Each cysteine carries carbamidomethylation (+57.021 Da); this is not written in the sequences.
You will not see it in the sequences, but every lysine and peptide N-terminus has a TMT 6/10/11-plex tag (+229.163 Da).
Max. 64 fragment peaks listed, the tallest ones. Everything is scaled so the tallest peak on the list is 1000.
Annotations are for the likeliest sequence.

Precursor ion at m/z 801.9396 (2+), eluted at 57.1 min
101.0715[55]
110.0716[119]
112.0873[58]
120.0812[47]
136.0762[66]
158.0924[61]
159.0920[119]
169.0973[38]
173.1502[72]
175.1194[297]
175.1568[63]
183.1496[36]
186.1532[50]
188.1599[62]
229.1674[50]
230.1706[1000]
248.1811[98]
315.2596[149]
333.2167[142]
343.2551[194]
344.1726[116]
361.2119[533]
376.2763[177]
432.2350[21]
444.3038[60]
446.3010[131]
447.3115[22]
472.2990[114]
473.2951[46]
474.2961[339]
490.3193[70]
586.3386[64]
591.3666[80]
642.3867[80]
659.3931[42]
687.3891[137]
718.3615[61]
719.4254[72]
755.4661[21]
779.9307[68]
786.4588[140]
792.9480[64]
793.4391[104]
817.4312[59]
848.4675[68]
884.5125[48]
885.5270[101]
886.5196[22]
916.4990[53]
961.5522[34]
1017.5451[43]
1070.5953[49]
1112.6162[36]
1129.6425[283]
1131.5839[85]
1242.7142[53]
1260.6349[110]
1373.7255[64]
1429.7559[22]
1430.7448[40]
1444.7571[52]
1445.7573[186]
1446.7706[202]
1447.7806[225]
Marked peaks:
175.1194	y1
432.2350	y3
718.3615	y6
817.4312	y7
916.4990	y8
1017.5451	y9
1131.5839	y10
1260.6349	y11
343.2551	b1
472.2990	b2
586.3386	b3
687.3891	b4
786.4588	b5
885.5270	b6
1070.5953	b8
158.0924	y1-NH3
344.1726	y2-NH3
315.2596	a1
444.3038	a2
659.3931	a4
792.9480	precursor-H2O++
793.4391	precursor-NH3++
101.0715	Q immonium
112.0873	R-NH3 immonium
159.0920	W immonium
230.1706	cleaved tag
Proposed sequence: LENTVVGQTAWR (0.90)
Chemical formula: C68[13C]4H116N19[15N]O21; Monoisotopic mass: 1601.8728 Da; Cleavages seen: 9 of 11; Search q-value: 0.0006; Source protein: protein kinase C (PKN1, I3JMW7); Residues: 412-423; Precursor neutral mass: 1601.865 Da; Order taken from the database: G7-Q8, A10-W11

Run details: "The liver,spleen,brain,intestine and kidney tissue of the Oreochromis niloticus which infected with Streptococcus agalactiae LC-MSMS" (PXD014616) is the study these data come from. In terms of species, the sample is from Oreochromis niloticus niloticus. Experimental condition: fraction: 5. Proteolysis was carried out with trypsin. Instrument = Q Exactive; fragmentation = HCD.